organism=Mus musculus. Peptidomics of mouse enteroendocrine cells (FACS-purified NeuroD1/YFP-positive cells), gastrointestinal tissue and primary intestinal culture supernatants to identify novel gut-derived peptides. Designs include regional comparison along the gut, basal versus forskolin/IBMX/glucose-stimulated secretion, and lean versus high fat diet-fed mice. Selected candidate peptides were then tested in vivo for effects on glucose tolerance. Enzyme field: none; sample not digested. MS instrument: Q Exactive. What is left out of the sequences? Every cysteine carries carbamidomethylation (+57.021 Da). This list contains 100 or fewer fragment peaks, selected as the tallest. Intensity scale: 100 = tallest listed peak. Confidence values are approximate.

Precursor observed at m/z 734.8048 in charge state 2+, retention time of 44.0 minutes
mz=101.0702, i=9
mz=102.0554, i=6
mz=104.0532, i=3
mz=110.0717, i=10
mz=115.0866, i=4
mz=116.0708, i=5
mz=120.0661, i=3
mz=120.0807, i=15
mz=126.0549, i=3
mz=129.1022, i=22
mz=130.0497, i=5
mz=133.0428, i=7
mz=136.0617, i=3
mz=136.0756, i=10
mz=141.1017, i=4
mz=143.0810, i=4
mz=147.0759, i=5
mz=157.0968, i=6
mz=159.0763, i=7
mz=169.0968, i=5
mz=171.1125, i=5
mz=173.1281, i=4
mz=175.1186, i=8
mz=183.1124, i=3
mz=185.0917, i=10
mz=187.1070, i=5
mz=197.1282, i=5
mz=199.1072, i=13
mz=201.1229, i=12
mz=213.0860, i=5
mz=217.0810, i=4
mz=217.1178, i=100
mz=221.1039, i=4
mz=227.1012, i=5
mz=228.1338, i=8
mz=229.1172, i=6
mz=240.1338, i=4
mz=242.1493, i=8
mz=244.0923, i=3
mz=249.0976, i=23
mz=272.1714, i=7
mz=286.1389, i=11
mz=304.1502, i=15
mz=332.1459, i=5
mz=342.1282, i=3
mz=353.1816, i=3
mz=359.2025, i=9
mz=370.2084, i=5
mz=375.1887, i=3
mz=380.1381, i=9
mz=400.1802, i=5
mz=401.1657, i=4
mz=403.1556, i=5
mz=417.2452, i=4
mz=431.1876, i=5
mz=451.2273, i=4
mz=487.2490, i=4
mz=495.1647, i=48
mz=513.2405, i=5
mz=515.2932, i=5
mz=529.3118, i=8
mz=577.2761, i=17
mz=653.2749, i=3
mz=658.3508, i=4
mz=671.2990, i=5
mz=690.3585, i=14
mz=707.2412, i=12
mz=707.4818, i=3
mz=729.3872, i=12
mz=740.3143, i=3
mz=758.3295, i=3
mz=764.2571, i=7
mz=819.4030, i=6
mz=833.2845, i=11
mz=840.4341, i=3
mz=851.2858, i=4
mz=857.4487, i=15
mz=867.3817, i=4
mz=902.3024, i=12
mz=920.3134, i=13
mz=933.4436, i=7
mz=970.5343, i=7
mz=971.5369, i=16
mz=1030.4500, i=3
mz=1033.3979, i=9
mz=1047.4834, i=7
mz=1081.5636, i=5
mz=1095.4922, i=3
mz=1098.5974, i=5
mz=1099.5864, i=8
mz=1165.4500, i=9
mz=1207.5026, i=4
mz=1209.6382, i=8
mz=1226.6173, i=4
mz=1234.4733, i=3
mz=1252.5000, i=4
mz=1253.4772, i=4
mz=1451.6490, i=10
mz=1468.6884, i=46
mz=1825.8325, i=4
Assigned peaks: y1 +T = 120.0661 | y2 +P = 217.1178 | y3 +S = 304.1502 | b2 +(pyro)-QH = 249.0976 | b3 +M = 380.1381 | b4 +D = 495.1647 | b6 +PD = 707.2412 | b7 +G = 764.2571 | b8 +S = 851.2858 | b11 +SIN = 1165.4500 | b12 +S = 1252.5000 | y1-18 = 102.0554 | y2-18 = 199.1072 | y3-18 = 286.1389 | y4-18 = 400.1802 | y4-17 = 401.1657 | b8-18 = 833.2845 | b9-18 = 920.3134 | b10-18 = 1033.3979 | b12-18 = 1234.4733 | a2 = 221.1039 | imm(Q) = 101.0702 | imm(M) = 104.0532 | imm(H) = 110.0717
Assignment: (pyro)-QHMDPDGSSINSPT
Reliability: near certain, 99%
PTMs: cyclisation to pyroglutamate on the N-terminus | Chemical formula: C59H89N17O25S | Theoretical neutral mass: 1467.5936 Da | Precursor mass error: +1.0 ppm | Bonds covered: 9 of 13 | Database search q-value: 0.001 | Source protein: Ribonuclease pancreatic (Rnase1, P00683) | Protein positions: 36-49 | Taxon: Mus musculus | Measured neutral mass: 1467.595 Da | Residues the ladder does not order: Q1-H2, P5-D6, S9-N11